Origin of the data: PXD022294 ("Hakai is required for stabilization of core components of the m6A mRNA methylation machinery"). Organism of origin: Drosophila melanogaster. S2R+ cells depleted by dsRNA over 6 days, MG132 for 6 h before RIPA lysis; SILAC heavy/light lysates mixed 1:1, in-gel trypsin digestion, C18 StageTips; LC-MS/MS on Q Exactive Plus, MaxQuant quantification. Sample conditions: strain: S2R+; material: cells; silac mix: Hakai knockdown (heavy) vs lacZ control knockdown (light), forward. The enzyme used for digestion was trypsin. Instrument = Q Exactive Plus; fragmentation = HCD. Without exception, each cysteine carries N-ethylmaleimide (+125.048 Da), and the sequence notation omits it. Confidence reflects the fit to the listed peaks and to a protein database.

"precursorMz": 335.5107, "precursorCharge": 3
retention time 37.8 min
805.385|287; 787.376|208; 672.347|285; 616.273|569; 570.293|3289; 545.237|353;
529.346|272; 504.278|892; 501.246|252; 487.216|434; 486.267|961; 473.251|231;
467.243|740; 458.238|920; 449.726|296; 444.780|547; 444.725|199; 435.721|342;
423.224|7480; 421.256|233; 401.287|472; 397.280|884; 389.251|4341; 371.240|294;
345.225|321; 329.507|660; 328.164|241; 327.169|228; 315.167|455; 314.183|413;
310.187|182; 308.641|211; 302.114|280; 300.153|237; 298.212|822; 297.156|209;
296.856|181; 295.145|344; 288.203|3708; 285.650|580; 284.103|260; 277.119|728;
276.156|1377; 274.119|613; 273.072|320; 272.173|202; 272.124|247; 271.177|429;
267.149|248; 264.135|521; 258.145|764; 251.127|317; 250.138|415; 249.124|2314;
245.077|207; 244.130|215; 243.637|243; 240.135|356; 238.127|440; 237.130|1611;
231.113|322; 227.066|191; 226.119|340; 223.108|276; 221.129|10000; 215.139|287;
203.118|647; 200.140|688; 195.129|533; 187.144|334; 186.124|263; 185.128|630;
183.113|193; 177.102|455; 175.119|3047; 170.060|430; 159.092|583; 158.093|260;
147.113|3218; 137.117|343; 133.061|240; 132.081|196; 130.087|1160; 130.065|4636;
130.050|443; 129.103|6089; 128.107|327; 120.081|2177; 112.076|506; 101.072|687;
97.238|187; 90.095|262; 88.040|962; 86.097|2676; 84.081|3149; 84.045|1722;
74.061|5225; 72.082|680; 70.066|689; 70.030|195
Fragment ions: y1 at 175.119, y2 at 288.203, y3 at 389.251, y3++ at 195.129, y4 at 504.278, y6 at 805.385, y7++ at 467.243, b2 at 200.140, b3 at 315.167, b4 at 501.246, b4++ at 251.127, b5 at 616.273, b5++ at 308.641, y1-NH3 at 158.093, y2-NH3 at 271.177, y3-H2O at 371.240, y3-H2O++ at 186.124, y4-H2O at 486.267, y4-H2O++ at 243.637, y4-NH3++ at 244.130, y5-H2O at 672.347, y6-H2O at 787.376, y7-H2O++ at 458.238, b2-NH3 at 183.113, b3-H2O at 297.156, a4 at 473.251, precursor-H2O+++ at 329.507, internal-KDWD at 545.237, immonium T at 74.061, immonium K-NH3 at 84.081, immonium L/I at 86.097, immonium D at 88.040, immonium W at 159.092
Assignment: AKDWDTLR
Assignment confidence: 0.99
Modifications: none
Formula: C44H69N13O14
Theoretical neutral mass: 1003.5087 Da
Cleavages seen: 7 of 7
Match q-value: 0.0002
Source protein: AT28824p (Pgm2a, Q86NU8)
Position in protein: 68-75